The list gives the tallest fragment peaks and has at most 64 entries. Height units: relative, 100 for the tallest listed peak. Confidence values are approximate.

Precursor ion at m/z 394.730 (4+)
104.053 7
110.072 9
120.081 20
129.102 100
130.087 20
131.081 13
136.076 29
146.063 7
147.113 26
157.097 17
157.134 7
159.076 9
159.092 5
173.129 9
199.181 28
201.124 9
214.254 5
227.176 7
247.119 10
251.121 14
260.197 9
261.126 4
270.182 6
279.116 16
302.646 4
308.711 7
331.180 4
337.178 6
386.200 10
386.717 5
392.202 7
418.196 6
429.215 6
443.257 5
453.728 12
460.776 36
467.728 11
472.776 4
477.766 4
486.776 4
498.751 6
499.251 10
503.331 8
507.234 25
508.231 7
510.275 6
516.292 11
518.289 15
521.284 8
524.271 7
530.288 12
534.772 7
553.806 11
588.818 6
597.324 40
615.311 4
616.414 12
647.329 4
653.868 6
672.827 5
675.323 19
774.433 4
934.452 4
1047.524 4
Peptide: GVLLSADGPHRNVLK (near certain)
Chemical formula: C69H118N22O20; Monoisotopic mass: 1574.8893 Da; Explained intensity: 39%; Bonds covered: 8 of 14; Source protein: Ethanolamine-phosphate phospho-lyase (Etnppl, Q8BWU8); Position in protein: 396-410; Organism: Mus musculus; Neutral mass: 1574.891 Da; Order not shown by the fragments: G1-V2, G8-V13
Fragment annotation:
mz,ion
110.072,imm(H)
129.102,a2
130.087,y1-NH3
147.113,y1
157.097,b2
260.197,y2
270.182,b3
460.776,y8 2+
518.289,y9 2+
553.806,y10 2+
597.324,y11 2+
653.868,y12 2+

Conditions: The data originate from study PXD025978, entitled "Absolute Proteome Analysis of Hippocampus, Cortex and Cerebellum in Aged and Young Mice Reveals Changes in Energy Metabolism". Taxonomy: Mus musculus. Experimental condition: strain: C57BL/10J; extract: SDS lysate, MED FASP LysC and trypsin digest. Protease for the digest: trypsin. Instrument: Q Exactive HF, HCD.